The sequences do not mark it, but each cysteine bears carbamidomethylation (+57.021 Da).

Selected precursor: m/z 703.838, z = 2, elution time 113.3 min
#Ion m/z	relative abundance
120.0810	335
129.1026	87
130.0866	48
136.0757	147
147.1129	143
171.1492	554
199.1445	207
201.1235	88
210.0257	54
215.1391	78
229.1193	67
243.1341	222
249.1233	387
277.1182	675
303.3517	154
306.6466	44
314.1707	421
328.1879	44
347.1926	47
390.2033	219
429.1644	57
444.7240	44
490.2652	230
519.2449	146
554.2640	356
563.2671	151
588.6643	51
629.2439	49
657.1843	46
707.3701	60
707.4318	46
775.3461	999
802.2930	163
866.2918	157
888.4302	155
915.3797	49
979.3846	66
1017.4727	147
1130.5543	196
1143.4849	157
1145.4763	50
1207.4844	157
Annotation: 120.0810 immonium F; 129.1026 y(1)-H2O+; 130.0866 y(1)-NH3+; 147.1129 y(1)+; 215.1391 EI-CO internal; 243.1341 EI internal; 249.1233 a(2)+; 277.1182 b(2)+; 347.1926 y(3)+; 390.2033 b(3)+; 429.1644 PDSE internal; 444.7240 y(8)++; 519.2449 b(4)+; 563.2671 y(5)+; 629.2439 PDSEAE internal; 775.3461 y(7)+; 888.4302 y(8)+; 1017.4727 y(9)+; 1130.5543 y(10)+
ID: FEIEIPDSEAEK (very high)
Molecular formula: C62H95N13O24
Matched intensity: 55%
Bond coverage: 7 of 11
Protein: Acyl carrier protein (acpP, B9L7V8)
Measured neutral mass: 1405.661 Da
Stretches of unproven order: F1-E2, P6-D7, S8-E9, A10-E11

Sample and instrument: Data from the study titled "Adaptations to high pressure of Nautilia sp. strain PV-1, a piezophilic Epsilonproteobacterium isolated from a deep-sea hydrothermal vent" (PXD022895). Source organism: Nautilia sp. PV-1. The study examines how hydrostatic pressure affects protein expression in a piezophilic, thermophilic, chemolithoautotrophic deep-sea vent bacterium. Cells were grown in a high-pressure continuous culture at high pressure (20 MPa) and low pressure, and in low-pressure batch culture, and compared by label-free spectral-counting proteomics with two biological and two technical replicates. Sample conditions: strain: PV-1; material: cells; genome: NZ_CP026530. Digestion: trypsin. Measurements were performed with Q Exactive HF as the instrument.